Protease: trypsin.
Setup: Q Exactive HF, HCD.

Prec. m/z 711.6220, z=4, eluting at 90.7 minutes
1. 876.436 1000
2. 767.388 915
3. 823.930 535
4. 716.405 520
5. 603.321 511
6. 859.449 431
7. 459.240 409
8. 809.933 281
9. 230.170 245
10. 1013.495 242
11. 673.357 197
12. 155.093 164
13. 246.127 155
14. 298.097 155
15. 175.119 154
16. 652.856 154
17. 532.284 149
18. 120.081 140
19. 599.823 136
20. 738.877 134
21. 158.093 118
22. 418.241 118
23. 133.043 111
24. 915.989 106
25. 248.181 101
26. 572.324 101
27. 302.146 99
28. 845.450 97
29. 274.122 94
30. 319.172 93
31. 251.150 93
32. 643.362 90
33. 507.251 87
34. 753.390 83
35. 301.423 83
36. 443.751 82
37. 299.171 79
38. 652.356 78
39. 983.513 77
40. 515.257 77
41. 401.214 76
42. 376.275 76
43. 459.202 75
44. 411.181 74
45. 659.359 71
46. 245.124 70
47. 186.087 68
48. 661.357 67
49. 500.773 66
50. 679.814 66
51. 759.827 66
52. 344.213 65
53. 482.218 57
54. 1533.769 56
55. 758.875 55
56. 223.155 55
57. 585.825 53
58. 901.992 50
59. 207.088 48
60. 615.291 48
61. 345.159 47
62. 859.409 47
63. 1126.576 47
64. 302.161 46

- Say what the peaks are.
  175.12 [y1 +R], 319.17 [y3 +GS], 418.24 [y4 +V], 532.28 [y5 +N], 603.32 [y6 +A], 302.16 [y6^2+], 716.41 [y7 +I], 876.44 [y8 +C[+57.0215]], 1013.50 [y9 +H], 507.25 [y9^2+], 1126.58 [y10 +L], 344.21 [b1 +[+229.1629]-N], 459.24 [b2 +D], 572.32 [b3 +L], 643.36 [b4 +A], 443.75 [b6^2+ +SR], 500.77 [b7^2+ +N], 599.82 [b9^2+ +PT], 673.36 [b10^2+ +F], 738.88 [b11^2+ +M], 1533.77 [b12 +G], 767.39 [b12^2+], 823.93 [b13^2+ +L], 859.45 [b14^2+ +A], 915.99 [b15^2+ +L], 158.09 [y1-17], 245.12 [y2-17], 302.15 [y3-17], 401.21 [y4-17], 515.26 [y5-17], 859.41 [y8-17], 983.51 [b7-17], 758.88 [b12-17^2+], 186.09 [internal AN], 223.16 [internal LH-28], 246.13 [internal C[+57.0215]I-28], 251.15 [internal LH], 274.12 [internal C[+57.0215]I], 298.10 [internal HC[+57.0215]], 299.17 [internal IAN], 345.16 [internal C[+57.0215]IA], 411.18 [internal LHC[+57.0215]], 459.20 [internal C[+57.0215]IAN], 482.22 [internal ALHC[+57.0215]], 120.08 [imm(F)], 133.04 [imm(C(cam))], 230.17 [intact tag]

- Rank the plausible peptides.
  [+229.1629]-NDLASRNPTFMGLALHC[+57.0215]IANVGSR, confident

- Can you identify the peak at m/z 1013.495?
  The ion observed at m/z 1013.495 is y9. It represents the last 9 residues (HCIANVGSR), charge 1+.

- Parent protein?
  AP-2 complex subunit alpha-2 (Ap2a2, P17427), residues 118 to 141.

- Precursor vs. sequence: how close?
  The calculated m/z equals 711.6206; accordingly, the error equals +2.0 ppm.

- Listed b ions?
  b1, b2, b3, b4, b6, b7, b9, b10, b11, b12, b13, b14 and b15.